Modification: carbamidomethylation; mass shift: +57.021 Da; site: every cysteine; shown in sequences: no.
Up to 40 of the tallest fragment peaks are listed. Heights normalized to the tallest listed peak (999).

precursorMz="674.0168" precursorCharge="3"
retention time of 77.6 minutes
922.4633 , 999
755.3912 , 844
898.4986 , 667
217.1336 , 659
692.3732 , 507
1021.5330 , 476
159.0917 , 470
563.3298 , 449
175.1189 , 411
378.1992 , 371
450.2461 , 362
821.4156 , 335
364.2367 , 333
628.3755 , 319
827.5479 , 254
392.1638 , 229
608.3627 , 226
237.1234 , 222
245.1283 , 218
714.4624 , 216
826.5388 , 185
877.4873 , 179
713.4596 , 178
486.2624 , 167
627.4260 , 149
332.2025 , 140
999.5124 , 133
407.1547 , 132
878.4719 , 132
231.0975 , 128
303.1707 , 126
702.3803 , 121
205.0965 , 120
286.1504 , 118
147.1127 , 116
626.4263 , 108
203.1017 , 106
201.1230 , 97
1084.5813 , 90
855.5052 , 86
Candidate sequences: {"LLHPFM(ox)PFVTEELFQR": "99%"}
Molecular formula: C96H142N22O24S
Mass error: -0.1 ppm
Cleavages seen: 9 of 15
Organism: Dreissena polymorpha
Neutral mass: 2019.029 Da
Order not fixed by the main ion series: L1-H3, P4-M6, P7-F8, F14-Q15
Interpreted peaks:
175.1189  y1
201.1230  internal VT
203.1017  internal TE-CO
217.1336  internal PF-CO
231.0975  internal TE
245.1283  internal PF
286.1504  y2-NH3
364.2367  b3
378.1992  b6(2+)
392.1638  internal PFM(ox)
450.2461  y3
563.3298  y4
692.3732  y5
755.3912  b6
821.4156  y6
922.4633  y7
999.5124  b8
1021.5330  y8

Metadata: Sample source (organism): Dreissena polymorpha. The digestion used trypsin. Note that the instrument was Q Exactive.